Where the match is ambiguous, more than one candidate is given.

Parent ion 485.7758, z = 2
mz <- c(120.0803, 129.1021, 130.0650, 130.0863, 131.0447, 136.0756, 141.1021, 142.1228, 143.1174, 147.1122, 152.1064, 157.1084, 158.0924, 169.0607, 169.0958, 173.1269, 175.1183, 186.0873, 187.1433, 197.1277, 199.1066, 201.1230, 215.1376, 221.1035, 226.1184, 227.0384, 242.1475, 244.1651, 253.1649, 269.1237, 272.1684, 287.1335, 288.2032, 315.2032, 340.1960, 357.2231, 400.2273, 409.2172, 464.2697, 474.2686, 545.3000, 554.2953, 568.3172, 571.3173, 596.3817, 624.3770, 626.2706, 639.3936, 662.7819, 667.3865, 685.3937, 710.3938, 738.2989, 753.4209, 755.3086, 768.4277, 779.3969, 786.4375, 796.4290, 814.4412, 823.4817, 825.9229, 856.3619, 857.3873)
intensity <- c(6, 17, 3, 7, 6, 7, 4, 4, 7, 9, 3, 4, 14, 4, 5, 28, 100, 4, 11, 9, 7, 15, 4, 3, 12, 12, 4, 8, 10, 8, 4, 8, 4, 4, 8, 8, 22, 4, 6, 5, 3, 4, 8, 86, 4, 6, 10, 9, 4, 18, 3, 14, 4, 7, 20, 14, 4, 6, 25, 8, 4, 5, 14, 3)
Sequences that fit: {"(carb)-SLRPAVER": "85%"}
PTMs: carbamylation on the N-terminus | Molecular formula: C40H71N15O13 | Precursor mass error: +1.5 ppm | Intensity explained: 51% | Bonds covered: 6 of 7 | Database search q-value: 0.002 | Protein: Microtubule-actin cross-linking factor 1, isoforms 1/2/3/4/5 (MACF1, Q9UPN3) | Location: 418-425 | Organism: Homo sapiens | Order not fixed by the main ion series: L2-R3
Ion assignments:
y_1 175.1183
y_5 571.3173
b_7 796.4290
b_3 400.2273
b_6 667.3865
y_1-NH3 158.0924
y_6-NH3 710.3938
b_2-H2O 226.1184
a_6 639.3936
b_5 568.3172
y_2-NH3 287.1335
b_1 131.0447
PA internal 169.0958
y_4 474.2686
y_1-H2O 157.1084
y_7-NH3 823.4817
y_5-NH3 554.2953
PA-CO internal 141.1021
b_7-NH3 779.3969

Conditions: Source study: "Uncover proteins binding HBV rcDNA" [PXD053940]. The sample was taken from Homo sapiens. Sample conditions: strain: HepG2-NTCP-K7; material: cell extract; time: 5 min; extract: streptavidin bead pull-down, urea elution. Digestion protease: trypsin. Spectra were recorded on Orbitrap Exploris 480 using HCD fragmentation.